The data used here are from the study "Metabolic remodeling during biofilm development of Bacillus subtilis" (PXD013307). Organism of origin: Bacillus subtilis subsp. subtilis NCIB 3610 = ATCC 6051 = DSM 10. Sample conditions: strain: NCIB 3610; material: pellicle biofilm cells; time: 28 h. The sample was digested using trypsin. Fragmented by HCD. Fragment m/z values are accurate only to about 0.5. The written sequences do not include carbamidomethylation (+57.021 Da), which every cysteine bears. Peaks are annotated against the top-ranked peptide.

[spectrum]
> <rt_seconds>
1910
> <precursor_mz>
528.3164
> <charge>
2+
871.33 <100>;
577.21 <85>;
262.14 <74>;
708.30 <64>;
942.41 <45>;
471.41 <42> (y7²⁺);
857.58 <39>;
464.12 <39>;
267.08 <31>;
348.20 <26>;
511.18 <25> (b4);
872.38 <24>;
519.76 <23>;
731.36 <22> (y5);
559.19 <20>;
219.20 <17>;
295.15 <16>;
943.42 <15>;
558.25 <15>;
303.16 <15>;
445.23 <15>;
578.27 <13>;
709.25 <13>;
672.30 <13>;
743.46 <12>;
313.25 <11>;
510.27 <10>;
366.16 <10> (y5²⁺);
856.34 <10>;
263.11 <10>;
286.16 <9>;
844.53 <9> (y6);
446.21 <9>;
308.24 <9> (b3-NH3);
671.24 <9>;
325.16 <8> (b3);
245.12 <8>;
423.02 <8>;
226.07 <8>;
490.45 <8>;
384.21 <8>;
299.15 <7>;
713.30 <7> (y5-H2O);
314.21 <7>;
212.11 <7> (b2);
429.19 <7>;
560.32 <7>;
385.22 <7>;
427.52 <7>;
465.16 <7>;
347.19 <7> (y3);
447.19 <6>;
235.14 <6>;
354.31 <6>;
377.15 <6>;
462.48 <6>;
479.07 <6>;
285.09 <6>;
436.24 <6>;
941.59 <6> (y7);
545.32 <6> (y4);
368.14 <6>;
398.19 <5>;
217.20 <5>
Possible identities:
1. NPIWK[Butyryl]SLK (75%)
2. NPIWKSLK[Butyryl] (15%)
Measured neutral mass: 1054.618 Da